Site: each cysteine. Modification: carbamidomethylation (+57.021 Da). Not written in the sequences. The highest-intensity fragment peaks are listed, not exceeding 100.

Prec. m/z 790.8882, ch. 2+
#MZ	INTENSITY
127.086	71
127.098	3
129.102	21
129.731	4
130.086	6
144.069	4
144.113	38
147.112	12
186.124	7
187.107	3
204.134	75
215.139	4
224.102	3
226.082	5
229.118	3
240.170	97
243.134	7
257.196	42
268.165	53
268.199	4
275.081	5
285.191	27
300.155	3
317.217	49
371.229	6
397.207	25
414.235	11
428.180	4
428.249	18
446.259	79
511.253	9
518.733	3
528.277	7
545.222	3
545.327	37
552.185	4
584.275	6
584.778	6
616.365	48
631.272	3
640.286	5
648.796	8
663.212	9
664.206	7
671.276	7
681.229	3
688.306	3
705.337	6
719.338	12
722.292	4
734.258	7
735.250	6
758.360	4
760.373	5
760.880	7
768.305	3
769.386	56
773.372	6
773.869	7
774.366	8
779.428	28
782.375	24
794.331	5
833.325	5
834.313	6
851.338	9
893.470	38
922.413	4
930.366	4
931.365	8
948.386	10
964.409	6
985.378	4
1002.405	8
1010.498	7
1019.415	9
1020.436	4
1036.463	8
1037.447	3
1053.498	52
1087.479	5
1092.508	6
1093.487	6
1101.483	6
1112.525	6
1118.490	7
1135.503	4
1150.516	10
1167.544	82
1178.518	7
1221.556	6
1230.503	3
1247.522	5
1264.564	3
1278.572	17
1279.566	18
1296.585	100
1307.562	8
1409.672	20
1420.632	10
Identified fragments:
* 147.112 = y1+
* 204.134 = y2+
* 317.217 = y3+
* 446.259 = y4+
* 545.327 = y5+
* 616.365 = y6+
* 779.428 = y7+
* 893.470 = y8+
* 1053.498 = y9+
* 1167.544 = y10+
* 584.275 = y10++
* 1296.585 = y11+
* 648.796 = y11++
* 1409.672 = y12+
* 705.337 = y12++
* 285.191 = b2+
* 414.235 = b3+
* 528.277 = b4+
* 688.306 = b5+
* 518.733 = b8++
* 1264.564 = b10+
* 129.102 = y1-H2O+
* 130.086 = y1-NH3+
* 186.124 = y2-H2O+
* 187.107 = y2-NH3+
* 428.249 = y4-H2O+
* 1150.516 = y10-NH3+
* 1278.572 = y11-H2O+
* 1279.566 = y11-NH3+
* 640.286 = y11-NH3++
* 268.165 = b2-NH3+
* 397.207 = b3-NH3+
* 511.253 = b4-NH3+
* 671.276 = b5-NH3+
* 948.386 = b7-NH3+
* 1019.415 = b8-NH3+
* 1118.490 = b9-NH3+
* 1247.522 = b10-NH3+
* 144.113 = a1+
* 257.196 = a2+
* 782.375 = precursor-NH3++
* 215.139 = IE-CO internal
* 229.118 = VE internal
* 243.134 = IE internal
* 275.081 = NC internal
* 300.155 = AVE internal
* 552.185 = NCNY internal
* 584.778 = y10++ iso1
Leading candidate: K(+43.01)IENCNYAVELGK (fairly high)
Elemental formula: C67H109N19O23S | Theoretical neutral mass: 1579.7664 Da | Error: -2.9 ppm | Order not fixed by the main ion series: none

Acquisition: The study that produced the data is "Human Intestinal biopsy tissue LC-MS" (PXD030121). Organism(s): Homo sapiens. The enzyme used for digestion was trypsin. MS/MS on Orbitrap Exploris 480, fragmentation by HCD.